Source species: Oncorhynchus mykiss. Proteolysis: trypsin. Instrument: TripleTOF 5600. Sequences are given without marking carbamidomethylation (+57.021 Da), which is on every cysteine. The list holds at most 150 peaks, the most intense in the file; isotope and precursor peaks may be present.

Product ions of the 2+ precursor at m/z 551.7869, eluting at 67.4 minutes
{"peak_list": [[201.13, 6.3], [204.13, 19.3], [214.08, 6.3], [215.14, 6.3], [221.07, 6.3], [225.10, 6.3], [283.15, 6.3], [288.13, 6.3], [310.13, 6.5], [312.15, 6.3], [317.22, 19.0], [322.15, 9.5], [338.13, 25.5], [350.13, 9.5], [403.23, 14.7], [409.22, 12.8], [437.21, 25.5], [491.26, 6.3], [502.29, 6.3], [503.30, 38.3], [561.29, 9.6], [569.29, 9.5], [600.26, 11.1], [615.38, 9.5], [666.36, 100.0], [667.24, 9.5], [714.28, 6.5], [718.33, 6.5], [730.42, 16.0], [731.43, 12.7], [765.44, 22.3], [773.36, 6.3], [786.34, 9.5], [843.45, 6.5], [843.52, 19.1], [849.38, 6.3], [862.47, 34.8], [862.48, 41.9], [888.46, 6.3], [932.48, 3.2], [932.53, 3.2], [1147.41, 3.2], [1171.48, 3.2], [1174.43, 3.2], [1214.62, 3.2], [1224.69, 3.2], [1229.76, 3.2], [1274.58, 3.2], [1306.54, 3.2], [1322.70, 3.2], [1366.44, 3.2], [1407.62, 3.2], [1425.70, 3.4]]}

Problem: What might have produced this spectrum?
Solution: (pyro)-QEPVYWLGK
Est. probability: 90%

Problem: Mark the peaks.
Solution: 204.13 is y2 | 317.22 is y3 | 503.30 is y4 | 666.36 is y5 | 765.44 is y6 | 862.48 is y7 | 338.13 is b3 | 437.21 is b4 | 600.26 is b5 | 786.34 is b6

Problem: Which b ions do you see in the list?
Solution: b3, b4, b5 and b6.

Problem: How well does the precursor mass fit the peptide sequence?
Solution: With a calculated m/z of 551.7820, the error comes to +8.8 ppm.

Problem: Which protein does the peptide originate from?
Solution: Xaa-Pro dipeptidase (GSONMT00010279001, A0A060YAV7), residues 13 to 21 (other genes whose proteins hold it: 1).